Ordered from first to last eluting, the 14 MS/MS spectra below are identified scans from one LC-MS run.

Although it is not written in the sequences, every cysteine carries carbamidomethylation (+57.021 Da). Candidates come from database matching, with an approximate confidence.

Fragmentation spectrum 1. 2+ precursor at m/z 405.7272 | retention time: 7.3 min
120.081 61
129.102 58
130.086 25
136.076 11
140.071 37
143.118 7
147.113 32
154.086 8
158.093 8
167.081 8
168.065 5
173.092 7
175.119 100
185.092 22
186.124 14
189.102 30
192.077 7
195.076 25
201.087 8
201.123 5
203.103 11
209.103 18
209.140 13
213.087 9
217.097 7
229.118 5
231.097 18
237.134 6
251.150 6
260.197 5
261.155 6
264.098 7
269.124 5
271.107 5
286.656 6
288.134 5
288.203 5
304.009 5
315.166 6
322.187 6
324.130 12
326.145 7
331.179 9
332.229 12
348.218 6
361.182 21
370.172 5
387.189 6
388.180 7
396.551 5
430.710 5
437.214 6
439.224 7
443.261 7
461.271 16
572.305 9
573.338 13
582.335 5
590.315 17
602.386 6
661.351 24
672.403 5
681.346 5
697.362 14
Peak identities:
y1-18: 129.102
y1-17: 130.086
y1: 147.113
a2: 201.123
b2: 229.118
y2: 261.155
b4: 437.214
y5: 582.335
y6: 697.362
Leading candidate: IDAHLNK (90%)
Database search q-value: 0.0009
Measured neutral mass: 809.440 Da

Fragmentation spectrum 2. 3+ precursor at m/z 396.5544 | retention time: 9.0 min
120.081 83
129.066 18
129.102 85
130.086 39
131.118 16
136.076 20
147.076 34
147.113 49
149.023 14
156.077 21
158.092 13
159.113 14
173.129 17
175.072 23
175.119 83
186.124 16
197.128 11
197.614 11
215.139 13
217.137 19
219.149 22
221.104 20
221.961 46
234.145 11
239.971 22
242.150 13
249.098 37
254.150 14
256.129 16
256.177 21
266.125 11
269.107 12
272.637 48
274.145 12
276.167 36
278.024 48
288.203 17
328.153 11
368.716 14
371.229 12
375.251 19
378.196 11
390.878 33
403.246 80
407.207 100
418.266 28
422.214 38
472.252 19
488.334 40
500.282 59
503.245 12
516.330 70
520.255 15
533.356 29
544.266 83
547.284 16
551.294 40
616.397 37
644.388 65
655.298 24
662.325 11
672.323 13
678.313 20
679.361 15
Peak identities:
b2-17^2: 120.081
y1-17: 158.092
y1: 175.119
internal LQ: 242.150
b2: 256.177
internal QH: 266.125
internal HM: 269.107
y4^2: 272.637
y2: 276.167
y5-17^2: 328.153
a3: 375.251
p-17^3: 390.878
b3: 403.246
y3: 407.207
a4: 488.334
b4: 516.330
y4: 544.266
a5: 616.397
b5: 644.388
y5-17: 655.298
y5: 672.323
Leading candidate: RVFLQHMTR (99%)
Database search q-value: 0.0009
Measured neutral mass: 1186.641 Da

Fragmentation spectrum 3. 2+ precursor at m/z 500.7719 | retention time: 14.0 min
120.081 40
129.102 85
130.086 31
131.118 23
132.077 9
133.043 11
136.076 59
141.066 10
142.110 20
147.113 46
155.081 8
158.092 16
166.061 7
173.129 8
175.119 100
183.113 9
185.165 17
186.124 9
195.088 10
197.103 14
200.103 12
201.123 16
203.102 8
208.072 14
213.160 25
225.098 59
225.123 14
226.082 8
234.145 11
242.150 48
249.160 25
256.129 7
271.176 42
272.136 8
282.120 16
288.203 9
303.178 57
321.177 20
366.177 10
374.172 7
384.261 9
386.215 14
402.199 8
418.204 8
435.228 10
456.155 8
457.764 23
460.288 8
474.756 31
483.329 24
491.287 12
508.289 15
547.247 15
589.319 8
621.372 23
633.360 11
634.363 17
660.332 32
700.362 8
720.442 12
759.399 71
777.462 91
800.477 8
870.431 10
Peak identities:
y1-17: 158.092
y1: 175.119
b2-17: 225.123
b2: 242.150
y2: 303.178
y3: 418.204
y7-18^2: 435.228
y4: 547.247
y5: 660.332
y6: 759.399
y7-17: 870.431
Leading candidate: IQVLEDQR (90%)
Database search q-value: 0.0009
Measured neutral mass: 999.529 Da

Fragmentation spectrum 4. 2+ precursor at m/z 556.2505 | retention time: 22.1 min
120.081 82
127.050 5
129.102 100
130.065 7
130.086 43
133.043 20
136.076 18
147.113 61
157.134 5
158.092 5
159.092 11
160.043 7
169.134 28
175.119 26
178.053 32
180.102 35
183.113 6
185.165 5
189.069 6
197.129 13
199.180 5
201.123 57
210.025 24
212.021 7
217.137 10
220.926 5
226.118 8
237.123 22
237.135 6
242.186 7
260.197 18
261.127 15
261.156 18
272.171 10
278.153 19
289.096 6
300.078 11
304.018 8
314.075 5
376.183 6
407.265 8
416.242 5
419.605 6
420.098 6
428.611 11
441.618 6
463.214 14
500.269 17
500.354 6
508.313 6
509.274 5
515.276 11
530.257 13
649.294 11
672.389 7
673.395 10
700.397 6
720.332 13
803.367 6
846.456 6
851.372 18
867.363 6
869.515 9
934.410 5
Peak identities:
y1-18: 129.102
y1-17: 130.086
y1: 147.113
imm W: 159.092
b2-64: 197.129
b2: 261.127
y2: 261.156
y3: 376.183
y4: 463.214
y6: 720.332
y7: 851.372
y8-64: 934.410
Leading candidate: LM(+15.99)MAWSDNK (98%)
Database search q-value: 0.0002
Measured neutral mass: 1110.486 Da

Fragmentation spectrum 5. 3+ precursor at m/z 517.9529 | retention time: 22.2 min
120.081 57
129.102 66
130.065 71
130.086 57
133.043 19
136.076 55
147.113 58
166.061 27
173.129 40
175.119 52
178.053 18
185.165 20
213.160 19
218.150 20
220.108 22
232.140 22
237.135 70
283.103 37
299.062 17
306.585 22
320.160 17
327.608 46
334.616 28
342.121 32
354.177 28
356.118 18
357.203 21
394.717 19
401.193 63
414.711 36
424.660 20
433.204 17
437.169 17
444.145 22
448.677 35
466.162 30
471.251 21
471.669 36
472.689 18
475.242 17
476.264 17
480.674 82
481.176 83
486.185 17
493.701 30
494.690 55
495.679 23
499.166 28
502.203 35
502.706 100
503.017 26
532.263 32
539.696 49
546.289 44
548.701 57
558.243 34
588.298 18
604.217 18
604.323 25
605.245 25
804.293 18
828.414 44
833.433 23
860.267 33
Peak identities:
y1: 175.119
b3-17: 283.103
y7^2: 414.711
y8^2: 471.251
y4: 476.264
y5: 604.323
y7: 828.414
Leading candidate: QGNVLVISHQAVMR (90%)
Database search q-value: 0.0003
Measured neutral mass: 1550.837 Da

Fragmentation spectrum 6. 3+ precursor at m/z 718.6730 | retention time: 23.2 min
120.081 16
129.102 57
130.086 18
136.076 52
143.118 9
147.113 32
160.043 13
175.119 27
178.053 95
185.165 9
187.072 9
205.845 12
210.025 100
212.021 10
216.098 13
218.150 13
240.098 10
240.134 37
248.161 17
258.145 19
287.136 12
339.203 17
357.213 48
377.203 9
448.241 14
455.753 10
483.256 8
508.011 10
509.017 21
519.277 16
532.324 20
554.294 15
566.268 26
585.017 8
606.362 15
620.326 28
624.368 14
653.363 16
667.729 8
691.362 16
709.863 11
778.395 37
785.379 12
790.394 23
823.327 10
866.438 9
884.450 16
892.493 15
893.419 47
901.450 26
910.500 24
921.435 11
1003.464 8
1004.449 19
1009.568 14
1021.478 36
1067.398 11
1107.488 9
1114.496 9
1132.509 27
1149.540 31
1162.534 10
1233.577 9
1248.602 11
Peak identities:
y1-18: 129.102
y1-17: 130.086
imm Y: 136.076
y1: 147.113
y2: 218.150
b6: 785.379
y7: 790.394
b7-18: 866.438
b7: 884.450
y8: 921.435
b17^2: 1004.449
b9: 1162.534
b10: 1233.577
Leading candidate: EELREQVYDAMGEKEEAK (90%)
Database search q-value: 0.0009
Measured neutral mass: 2152.997 Da

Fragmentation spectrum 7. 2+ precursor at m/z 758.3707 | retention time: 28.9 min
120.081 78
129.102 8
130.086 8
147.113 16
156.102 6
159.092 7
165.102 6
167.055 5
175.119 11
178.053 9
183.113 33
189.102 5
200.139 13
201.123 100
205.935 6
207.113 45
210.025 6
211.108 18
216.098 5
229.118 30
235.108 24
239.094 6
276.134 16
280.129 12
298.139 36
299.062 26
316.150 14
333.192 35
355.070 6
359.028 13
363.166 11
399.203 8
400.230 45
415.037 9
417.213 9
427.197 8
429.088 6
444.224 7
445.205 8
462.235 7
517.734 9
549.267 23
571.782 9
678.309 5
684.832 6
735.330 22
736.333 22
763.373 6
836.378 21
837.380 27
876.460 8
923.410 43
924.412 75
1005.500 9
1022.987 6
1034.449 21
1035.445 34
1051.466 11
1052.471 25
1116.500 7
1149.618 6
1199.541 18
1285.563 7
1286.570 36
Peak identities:
imm F: 120.081
y1: 175.119
y3: 400.230
y9^2: 571.782
y11^2: 684.832
y6: 763.373
y7: 876.460
y8: 1005.500
b9: 1116.500
Leading candidate: FPEHELTFDPQR (90%)
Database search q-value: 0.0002
Measured neutral mass: 1514.727 Da
Apparently also in the isolation window: EVSFQSTGESEWK/2 at m/z 757.35, with y1 147.113, b2 229.118, b3 316.150, y2 333.192, y3 462.235, y4 549.267, b6 678.309, y6 735.330, b8 836.378, y8 923.410, y9 1051.466, y11 1285.563

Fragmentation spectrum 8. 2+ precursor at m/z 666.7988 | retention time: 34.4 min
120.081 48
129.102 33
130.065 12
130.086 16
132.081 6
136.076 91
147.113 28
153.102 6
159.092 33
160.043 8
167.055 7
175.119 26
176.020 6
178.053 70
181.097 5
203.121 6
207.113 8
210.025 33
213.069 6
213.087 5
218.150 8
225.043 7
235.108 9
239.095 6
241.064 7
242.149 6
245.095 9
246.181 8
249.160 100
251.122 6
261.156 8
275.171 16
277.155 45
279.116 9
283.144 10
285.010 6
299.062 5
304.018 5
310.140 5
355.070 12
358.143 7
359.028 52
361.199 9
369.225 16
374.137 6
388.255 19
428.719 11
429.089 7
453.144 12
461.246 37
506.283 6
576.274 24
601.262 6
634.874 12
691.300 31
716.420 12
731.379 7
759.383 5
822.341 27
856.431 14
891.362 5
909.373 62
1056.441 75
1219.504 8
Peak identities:
imm F: 120.081
imm Y: 136.076
y1: 175.119
internal FS-28: 207.113
internal FS: 235.108
a2: 249.160
b2: 277.155
y4: 461.246
y5: 576.274
y6: 691.300
y7: 822.341
y8-18: 891.362
y8: 909.373
y9: 1056.441
y10: 1219.504
Leading candidate: LYFSMDDGQTR (99%)
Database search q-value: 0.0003
Measured neutral mass: 1331.583 Da

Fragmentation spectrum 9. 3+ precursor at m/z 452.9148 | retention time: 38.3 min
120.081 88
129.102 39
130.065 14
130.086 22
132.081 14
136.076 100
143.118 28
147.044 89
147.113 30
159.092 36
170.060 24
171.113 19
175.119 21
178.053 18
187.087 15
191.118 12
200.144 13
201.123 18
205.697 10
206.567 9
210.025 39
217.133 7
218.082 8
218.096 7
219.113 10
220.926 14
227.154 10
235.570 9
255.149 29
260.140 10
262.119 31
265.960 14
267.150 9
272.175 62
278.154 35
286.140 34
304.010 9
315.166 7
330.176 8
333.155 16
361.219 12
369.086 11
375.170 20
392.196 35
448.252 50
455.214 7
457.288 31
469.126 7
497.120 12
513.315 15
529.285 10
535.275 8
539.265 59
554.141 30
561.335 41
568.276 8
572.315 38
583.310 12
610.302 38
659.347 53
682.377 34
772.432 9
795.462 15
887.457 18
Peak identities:
y1: 175.119
y5^2: 330.176
b5-17: 568.276
y5: 659.347
y6: 772.432
y7: 887.457
Leading candidate: NKVQDLENQLR (90%)
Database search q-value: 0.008
Measured neutral mass: 1355.723 Da

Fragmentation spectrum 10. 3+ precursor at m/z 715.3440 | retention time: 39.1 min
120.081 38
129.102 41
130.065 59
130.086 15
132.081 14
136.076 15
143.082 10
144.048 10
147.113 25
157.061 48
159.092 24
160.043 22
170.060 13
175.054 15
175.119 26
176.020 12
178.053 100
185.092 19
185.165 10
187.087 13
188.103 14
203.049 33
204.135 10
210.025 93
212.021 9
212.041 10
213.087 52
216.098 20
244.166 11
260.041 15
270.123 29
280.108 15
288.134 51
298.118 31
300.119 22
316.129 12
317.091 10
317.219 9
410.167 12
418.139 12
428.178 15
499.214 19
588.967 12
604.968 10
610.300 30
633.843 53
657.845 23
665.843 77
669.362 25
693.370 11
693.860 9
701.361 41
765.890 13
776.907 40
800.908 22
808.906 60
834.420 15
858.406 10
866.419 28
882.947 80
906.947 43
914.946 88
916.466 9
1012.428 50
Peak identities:
imm W: 159.092
y1: 175.119
a2: 288.134
b2-18: 298.118
internal PDS: 300.119
b2: 316.129
internal PDSQ: 428.178
internal PDSQA: 499.214
y16^3: 610.300
y11-64^2: 633.843
y11^2: 665.843
y12-64^2: 669.362
y12^2: 701.361
y14-64^2: 776.907
y14^2: 808.906
y15-64^2: 834.420
y15^2: 866.419
y16-64^2: 882.947
y16^2: 914.946
Leading candidate: EWPDSQAPVTEIM(+15.99)SRPER (90%)
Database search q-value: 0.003
Measured neutral mass: 2143.010 Da

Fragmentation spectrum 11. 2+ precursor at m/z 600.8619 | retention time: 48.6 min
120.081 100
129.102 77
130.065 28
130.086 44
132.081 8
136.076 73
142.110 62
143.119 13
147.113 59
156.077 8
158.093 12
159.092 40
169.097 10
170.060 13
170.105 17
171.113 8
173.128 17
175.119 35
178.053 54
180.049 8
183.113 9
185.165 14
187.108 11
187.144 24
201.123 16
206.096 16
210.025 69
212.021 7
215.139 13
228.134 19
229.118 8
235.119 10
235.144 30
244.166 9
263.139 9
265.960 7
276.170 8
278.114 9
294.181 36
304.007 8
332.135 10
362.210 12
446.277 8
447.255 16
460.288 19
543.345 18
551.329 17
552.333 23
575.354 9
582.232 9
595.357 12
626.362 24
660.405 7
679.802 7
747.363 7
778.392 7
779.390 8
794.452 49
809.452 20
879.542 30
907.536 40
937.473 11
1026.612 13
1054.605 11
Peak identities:
imm F: 120.081
y1-18: 129.102
y1-17: 130.086
y1: 147.113
y2-18: 276.170
y2: 294.181
b7^2: 362.210
y10^2: 543.345
y5: 575.354
b6: 626.362
b8: 794.452
a9: 879.542
b9: 907.536
a10: 1026.612
b10: 1054.605
Leading candidate: DRAGLLPALFK (99%)
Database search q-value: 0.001
Measured neutral mass: 1199.709 Da

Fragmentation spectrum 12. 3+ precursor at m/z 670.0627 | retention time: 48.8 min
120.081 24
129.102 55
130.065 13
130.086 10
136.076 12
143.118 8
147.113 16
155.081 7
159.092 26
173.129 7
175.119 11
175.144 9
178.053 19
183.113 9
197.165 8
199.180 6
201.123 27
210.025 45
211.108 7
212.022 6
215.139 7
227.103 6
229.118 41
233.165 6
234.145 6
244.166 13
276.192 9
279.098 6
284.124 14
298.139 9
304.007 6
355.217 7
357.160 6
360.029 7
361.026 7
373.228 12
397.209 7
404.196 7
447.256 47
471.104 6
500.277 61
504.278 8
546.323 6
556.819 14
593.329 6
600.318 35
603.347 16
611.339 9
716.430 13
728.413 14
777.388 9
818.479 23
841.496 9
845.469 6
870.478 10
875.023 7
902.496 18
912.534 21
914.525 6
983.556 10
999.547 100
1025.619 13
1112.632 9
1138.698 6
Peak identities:
y1-18: 129.102
y1-17: 130.086
y1: 147.113
y2: 244.166
internal PEA: 298.139
b3-18: 355.217
internal PVC: 357.160
b3: 373.228
y3: 404.196
y5: 600.318
internal PEASLL: 611.339
y6: 728.413
y15^2: 818.479
y7: 841.496
b8: 870.478
y16^2: 875.023
y8: 912.534
b9: 983.556
y9: 1025.619
y10: 1138.698
Leading candidate: KMLPEASLLIAIKPVCPK (99%)
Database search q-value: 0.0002
Measured neutral mass: 2007.166 Da
Apparently also in the isolation window: EVLPGEIVEISR/2 at m/z 670.88, with y1 175.119, b2 229.118, y4 504.278, y5 603.347, y6 716.430, y7 845.469, y8 902.496, y9 999.547, y10 1112.632

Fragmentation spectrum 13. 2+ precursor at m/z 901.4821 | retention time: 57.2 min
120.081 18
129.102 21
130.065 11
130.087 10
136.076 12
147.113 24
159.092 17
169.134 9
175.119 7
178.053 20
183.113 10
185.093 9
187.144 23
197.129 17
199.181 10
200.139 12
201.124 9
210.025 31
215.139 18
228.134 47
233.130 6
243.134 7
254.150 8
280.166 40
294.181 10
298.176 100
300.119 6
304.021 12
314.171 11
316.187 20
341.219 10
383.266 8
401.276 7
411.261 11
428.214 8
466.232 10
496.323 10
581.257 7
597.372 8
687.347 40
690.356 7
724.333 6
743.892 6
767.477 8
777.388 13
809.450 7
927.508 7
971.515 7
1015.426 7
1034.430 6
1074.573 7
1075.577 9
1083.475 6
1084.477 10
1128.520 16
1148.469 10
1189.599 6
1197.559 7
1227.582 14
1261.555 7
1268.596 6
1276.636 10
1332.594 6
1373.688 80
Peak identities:
imm F: 120.081
y1-18: 129.102
y1-17: 130.087
y1: 147.113
internal PS: 185.093
a2: 187.144
b2-18: 197.129
b2: 215.139
b3-18: 298.176
internal PSD: 300.119
b3: 316.187
b4-18: 411.261
y4: 496.323
y5: 597.372
y12^2: 687.347
y13^2: 743.892
y7: 767.477
y8: 927.508
y9: 1074.573
y9 13C: 1075.577
y10: 1189.599
y11: 1276.636
y12: 1373.688
Leading candidate: LTTLPSDFCGLTHLVK (99%)
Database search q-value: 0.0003
Measured neutral mass: 1800.950 Da

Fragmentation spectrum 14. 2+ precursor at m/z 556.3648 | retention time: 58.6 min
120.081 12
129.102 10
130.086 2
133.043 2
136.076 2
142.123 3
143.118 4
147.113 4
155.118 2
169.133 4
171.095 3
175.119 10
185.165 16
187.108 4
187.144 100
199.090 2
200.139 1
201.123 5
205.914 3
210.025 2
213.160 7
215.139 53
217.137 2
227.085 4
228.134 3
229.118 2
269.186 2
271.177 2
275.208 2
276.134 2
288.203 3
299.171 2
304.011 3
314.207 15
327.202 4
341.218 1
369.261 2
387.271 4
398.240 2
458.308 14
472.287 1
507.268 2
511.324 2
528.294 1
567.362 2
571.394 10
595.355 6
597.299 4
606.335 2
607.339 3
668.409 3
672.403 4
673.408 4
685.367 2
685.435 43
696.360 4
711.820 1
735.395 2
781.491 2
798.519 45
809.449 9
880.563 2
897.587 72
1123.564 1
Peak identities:
y1: 175.119
internal IV-28: 185.165
a2: 187.144
internal IN-28: 200.139
internal IV: 213.160
b2: 215.139
internal IN: 228.134
y2-17: 271.177
y2: 288.203
internal NLA: 299.171
b3: 314.207
internal VIN: 327.202
internal INL: 341.218
y3-18: 369.261
y3: 387.271
internal NLAV: 398.240
y4: 458.308
y5: 571.394
y6-17: 668.409
y6: 685.435
y7-17: 781.491
y7: 798.519
y8-17: 880.563
y8: 897.587
Leading candidate: TIVINLAVLR (99%)
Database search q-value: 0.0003
Measured neutral mass: 1110.715 Da

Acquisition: This one is from Homo sapiens. Recorded for this sample: material: oocyte (single cell); time: metaphase II; treatment: in vitro maturation. The enzyme used for digestion was trypsin. Instrument used: Q Exactive HF. Fragmentation used: HCD.